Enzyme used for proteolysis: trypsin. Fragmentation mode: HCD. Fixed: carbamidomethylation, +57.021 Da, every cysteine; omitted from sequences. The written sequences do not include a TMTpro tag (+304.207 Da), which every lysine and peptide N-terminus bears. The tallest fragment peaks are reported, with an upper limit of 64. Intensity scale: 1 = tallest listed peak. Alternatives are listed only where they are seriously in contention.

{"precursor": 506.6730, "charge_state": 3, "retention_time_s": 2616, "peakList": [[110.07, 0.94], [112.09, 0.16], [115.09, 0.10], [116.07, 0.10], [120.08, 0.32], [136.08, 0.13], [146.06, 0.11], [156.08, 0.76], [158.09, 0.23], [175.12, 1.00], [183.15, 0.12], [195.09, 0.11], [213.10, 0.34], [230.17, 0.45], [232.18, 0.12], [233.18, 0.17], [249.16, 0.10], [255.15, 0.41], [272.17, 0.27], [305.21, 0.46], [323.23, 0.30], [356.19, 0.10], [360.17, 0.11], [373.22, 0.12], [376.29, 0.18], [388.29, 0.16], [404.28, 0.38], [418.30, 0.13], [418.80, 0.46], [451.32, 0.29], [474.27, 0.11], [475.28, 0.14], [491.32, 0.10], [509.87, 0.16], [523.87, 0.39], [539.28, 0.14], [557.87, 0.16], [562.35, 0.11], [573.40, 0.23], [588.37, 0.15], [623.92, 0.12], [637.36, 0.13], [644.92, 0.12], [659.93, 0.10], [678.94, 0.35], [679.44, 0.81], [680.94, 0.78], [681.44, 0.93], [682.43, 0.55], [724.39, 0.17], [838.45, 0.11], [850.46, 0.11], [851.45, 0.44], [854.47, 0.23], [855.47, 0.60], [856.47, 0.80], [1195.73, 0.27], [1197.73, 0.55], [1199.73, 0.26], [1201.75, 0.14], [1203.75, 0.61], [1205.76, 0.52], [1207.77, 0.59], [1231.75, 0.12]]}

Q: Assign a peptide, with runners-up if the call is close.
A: VKPIVTPR
Certainty: secure, 99%

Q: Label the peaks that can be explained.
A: immonium R-NH3 = 112.09; y1-NH3 = 158.09; y1 = 175.12; y2-NH3 = 255.15; y2 = 272.17; cleaved tag = 305.21; y3-NH3 = 356.19; y3 = 373.22; a1 = 376.29; b1 = 404.28; b2^2+ = 418.80; b4^2+ = 523.87; y7^2+ = 557.87; b5^2+ = 573.40; b6^2+ = 623.92; y6 = 682.43

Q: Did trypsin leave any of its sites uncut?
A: Zero.

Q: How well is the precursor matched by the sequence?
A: With a calculated m/z of 506.6723, the error comes to +1.4 ppm.

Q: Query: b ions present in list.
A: b1, b2, b4, b5 and b6.